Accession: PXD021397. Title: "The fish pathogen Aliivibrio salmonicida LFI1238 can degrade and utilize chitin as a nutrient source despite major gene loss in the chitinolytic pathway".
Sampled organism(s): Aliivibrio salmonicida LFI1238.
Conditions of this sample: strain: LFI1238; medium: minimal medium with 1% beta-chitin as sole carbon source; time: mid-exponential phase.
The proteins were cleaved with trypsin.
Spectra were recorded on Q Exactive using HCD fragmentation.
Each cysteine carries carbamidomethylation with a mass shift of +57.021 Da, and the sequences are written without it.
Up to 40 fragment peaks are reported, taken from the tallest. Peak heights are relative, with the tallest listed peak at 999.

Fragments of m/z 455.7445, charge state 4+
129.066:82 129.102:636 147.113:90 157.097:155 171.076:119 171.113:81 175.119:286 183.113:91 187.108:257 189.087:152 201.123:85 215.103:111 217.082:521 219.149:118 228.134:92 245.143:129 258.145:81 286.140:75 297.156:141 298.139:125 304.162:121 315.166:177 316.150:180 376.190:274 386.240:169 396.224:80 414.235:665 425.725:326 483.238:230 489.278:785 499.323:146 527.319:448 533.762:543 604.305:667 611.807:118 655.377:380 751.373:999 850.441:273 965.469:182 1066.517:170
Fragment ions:
y6	751.373
y4	489.278
y5	604.305
b4	414.235
int GV-CO	129.102
y9++	533.762
int TD	217.082
b5	527.319
b7	655.377
y7++	425.725
y1	175.119
y6++	376.190
y7	850.441
int DV-CO	187.108
y8++	483.238
y8	965.469
int VTD	316.150
b3	315.166
y9	1066.517
a4	386.240
int GV	157.097
int TD-CO	189.087
a5	499.323
b3-H2O	297.156
y4++	245.143
b3-NH3	298.139
y2	304.162
y11++	611.807
int DV	215.103
int AGV	228.134
b2-NH3	183.113
int VT	201.123
int AG	129.066
int KE	258.145
b4-H2O	396.224
int ADV	286.140
Potential peptides:
* KADVLAGVTDVFN(deam)GKER, 99%
Modifications: deamidation on N13
Molecular formula: C79H130N22O27
Organism: Aliivibrio salmonicida
Stretches of unproven order: K1-D3, G14-K15